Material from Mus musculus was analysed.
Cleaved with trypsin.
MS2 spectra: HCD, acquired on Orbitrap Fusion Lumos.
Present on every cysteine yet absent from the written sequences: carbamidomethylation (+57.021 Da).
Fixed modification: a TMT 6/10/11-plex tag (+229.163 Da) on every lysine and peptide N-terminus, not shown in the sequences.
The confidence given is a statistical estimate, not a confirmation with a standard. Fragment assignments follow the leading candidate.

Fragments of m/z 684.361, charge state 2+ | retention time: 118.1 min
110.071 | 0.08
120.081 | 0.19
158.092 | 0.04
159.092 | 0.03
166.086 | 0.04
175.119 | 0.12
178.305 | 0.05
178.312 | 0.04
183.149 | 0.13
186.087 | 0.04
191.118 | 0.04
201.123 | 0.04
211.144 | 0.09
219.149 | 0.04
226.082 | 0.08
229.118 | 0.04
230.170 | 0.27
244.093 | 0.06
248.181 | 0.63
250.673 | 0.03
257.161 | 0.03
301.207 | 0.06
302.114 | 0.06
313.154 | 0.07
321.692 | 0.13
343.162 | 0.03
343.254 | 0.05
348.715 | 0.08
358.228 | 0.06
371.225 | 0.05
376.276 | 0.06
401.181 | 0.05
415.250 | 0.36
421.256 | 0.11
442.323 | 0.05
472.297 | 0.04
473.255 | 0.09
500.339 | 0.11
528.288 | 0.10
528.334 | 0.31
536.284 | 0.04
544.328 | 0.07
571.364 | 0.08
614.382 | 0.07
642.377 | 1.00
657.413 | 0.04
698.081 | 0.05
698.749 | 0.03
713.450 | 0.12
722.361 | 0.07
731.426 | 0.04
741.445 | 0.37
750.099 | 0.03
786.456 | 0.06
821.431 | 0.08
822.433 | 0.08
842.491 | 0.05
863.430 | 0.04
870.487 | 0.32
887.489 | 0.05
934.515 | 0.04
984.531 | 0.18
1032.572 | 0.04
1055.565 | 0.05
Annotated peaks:
- 166.086: y1 +F
- 313.154: y2 +F
- 301.207: b1 +A
- 415.250: b2 +N
- 528.334: b3 +I
- 642.377: b4 +N
- 741.445: b5 +V
- 870.487: b6 +E
- 984.531: b7 +N
- 1055.565: b8 +A
- 500.339: a3
- 614.382: a4
- 713.450: a5
- 842.491: a6
- 158.092: int. NA-CO
- 186.087: int. NA
- 201.123: int. VE-CO
- 226.082: int. EN-H2O
- 229.118: int. VE
- 244.093: int. EN
- 343.162: int. NVE
- 120.081: imm. F
- 230.170: intact tag
Matches:
* ANINVENAFF	firm
Modified residues: only the fixed ones | Chemical formula: C60[13C]4H95N14[15N]O18 | Calculated monoisotopic mass: 1366.7084 Da | Intensity explained: 56% | Species: Mus musculus | Neutral mass: 1366.707 Da | Stretches of unproven order: none